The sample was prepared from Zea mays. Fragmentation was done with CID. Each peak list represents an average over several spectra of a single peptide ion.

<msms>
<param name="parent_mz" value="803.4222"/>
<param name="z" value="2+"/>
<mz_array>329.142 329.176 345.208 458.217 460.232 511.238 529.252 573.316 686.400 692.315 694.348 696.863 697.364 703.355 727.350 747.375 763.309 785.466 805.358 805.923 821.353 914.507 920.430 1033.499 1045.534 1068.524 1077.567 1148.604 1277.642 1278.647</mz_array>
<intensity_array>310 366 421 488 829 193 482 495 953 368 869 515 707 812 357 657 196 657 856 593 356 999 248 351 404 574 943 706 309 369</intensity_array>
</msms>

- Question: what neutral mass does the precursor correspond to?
  1604.830 Da, the result of (m/z minus 1.00728) times 2.

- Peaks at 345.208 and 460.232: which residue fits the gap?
  A residue mass of 115.027, that of aspartate (D), matches the observed gap of 115.024.

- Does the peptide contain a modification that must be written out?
  The answer is no.

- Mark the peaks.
  y3 +PTK: 345.208
y4 +D: 460.232
y5 +I: 573.316
y6 +L: 686.400
y7 +V: 785.466
y8 +E: 914.507
y9 +Y: 1077.567
y10 +A: 1148.604
y11 +E: 1277.642
y12^2+ +Q: 703.355
b3 +SIQ: 329.176
b4 +E: 458.217
b5 +A: 529.252
b6 +Y: 692.315
b7 +E: 821.353
b8 +V: 920.430
b9 +L: 1033.499
y12-H2O^2+: 694.348
b5-H2O: 511.238
QEA internal: 329.142
y11 isotope: 1278.647

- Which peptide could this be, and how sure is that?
  SIQEAYEVLIDPTK
Estimated probability: 0.99
Other possibilities: nothing close